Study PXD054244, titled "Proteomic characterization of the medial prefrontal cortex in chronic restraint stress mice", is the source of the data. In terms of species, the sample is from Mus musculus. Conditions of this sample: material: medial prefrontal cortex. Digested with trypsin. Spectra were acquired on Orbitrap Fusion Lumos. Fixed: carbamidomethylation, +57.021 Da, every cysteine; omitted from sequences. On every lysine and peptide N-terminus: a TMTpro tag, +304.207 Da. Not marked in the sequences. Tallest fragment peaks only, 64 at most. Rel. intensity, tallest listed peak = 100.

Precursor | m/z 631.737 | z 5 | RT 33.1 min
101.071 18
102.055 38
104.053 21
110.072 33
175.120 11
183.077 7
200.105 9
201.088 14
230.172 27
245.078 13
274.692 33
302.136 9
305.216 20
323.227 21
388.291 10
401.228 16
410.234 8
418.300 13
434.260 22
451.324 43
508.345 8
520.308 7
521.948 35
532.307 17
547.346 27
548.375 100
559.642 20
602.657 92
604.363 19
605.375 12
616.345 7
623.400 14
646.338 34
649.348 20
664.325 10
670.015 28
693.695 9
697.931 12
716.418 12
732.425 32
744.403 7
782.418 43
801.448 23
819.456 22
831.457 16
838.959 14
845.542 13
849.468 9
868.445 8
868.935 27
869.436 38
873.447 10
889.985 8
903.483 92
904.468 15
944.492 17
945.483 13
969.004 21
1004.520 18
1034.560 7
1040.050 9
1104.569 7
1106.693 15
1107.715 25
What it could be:
#1 RPRPHDEELEIEMAAEAQAEPK | 90%
Modified residues: only the fixed ones
Theoretical neutral mass: 3153.6374 Da
Intensity explained: 57%
Bonds covered: 10 of 21
Protein: Microtubule-associated protein 2 (Map2, P20357)
Protein positions: 1328-1349
Protein's organism: Mus musculus
Measured neutral mass: 3153.649 Da
Order taken from the database: R1-D6, E7-E10, A17-E20
Marked peaks: 451.324 (y1) | 548.375 (y2) | 274.692 (y2(2+)) | 532.307 (b6(2+)) | 782.418 (b10(2+)) | 521.948 (b10(3+)) | 838.959 (b11(2+)) | 559.642 (b11(3+)) | 903.483 (b12(2+)) | 602.657 (b12(3+)) | 969.004 (b13(2+)) | 646.338 (b13(3+)) | 1004.520 (b14(2+)) | 670.015 (b14(3+)) | 693.695 (b15(3+)) | 1104.569 (b16(2+)) | 183.077 (int AE-18) | 200.105 (int AQ) | 201.088 (int AE) | 245.078 (int DE) | 101.071 (immonium Q) | 102.055 (immonium E) | 104.053 (immonium M) | 110.072 (immonium H) | 305.216 (cleaved tag)